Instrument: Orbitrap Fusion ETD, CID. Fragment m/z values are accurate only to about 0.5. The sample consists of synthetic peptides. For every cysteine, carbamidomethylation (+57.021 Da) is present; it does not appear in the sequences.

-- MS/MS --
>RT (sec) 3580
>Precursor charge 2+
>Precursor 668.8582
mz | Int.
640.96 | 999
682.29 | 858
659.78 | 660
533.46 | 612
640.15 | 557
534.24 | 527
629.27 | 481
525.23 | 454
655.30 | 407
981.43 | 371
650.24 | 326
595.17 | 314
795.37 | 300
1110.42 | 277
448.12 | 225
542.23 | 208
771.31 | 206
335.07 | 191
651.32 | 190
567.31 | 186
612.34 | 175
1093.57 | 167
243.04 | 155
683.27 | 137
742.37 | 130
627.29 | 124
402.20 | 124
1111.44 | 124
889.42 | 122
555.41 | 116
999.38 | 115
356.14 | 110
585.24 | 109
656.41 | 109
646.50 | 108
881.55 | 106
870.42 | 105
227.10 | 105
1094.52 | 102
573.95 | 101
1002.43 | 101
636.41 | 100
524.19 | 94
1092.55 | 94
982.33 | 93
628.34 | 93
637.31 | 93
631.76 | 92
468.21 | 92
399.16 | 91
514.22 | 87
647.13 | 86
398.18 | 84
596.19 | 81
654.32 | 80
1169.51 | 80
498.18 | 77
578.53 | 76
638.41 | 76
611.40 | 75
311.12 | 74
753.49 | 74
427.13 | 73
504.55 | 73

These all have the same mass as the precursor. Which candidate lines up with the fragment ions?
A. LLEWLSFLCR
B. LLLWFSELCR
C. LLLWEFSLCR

A fits best. b and y ions matched to peaks: 17 for A, 8 for B and 10 for C.

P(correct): 99%
Peak annotations:
ion	m/z
y(2)	335.07
y(3)	448.12
y(4)	595.17
y(5)	682.29
y(6)	795.37
y(6)^2	398.18
y(7)	981.43
y(8)	1110.42
y(9)^2	612.34
b(2)	227.10
b(3)	356.14
b(4)	542.23
b(5)	655.30
b(6)	742.37
b(7)	889.42
b(8)	1002.43
b(4)-H2O	524.19
a(4)	514.22
a(5)	627.29
parent-H2O^2	659.78
y(4) isotope	596.19
b(5) isotope	656.41
y(5) isotope	683.27
y(7) isotope	982.33
y(8) isotope	1111.44